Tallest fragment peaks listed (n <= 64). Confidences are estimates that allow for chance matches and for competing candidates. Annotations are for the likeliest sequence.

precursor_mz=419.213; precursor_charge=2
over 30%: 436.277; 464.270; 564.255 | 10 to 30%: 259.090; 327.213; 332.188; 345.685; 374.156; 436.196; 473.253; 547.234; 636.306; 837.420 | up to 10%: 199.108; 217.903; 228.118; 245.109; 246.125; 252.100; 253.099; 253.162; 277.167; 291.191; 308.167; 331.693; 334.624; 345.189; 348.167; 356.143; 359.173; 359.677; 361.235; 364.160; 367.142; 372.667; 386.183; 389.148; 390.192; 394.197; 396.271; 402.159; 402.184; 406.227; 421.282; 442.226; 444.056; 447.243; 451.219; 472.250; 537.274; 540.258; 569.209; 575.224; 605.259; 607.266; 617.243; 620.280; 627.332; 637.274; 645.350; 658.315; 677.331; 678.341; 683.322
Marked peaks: {"b4": 464.270, "a4": 436.277, "b3": 327.213, "y3": 374.156, "y2-H2O": 259.090, "b6++": 345.685, "precursor": 837.420, "b2-NH3": 253.162, "b4-NH3": 447.243, "y3-H2O": 356.143, "internal HPE": 364.160}
Proposed peptides:
1. RLGHPEE: 50%
Measured neutral mass: 836.411 Da

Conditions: The sample originates from Caulobacter vibrioides NA1000. Caulobacter vibrioides strains with mutated or truncated PcoB (outer membrane copper transporter) and PcoA were compared by proteomics of periplasmic/outer membrane fractions. The study asks how the PcoB N-terminal domain affects PcoA and PcoB abundance and stability. The sample: strain: NA1000; medium: PYE. Digestion enzyme: trypsin. The data come from timsTOF Pro.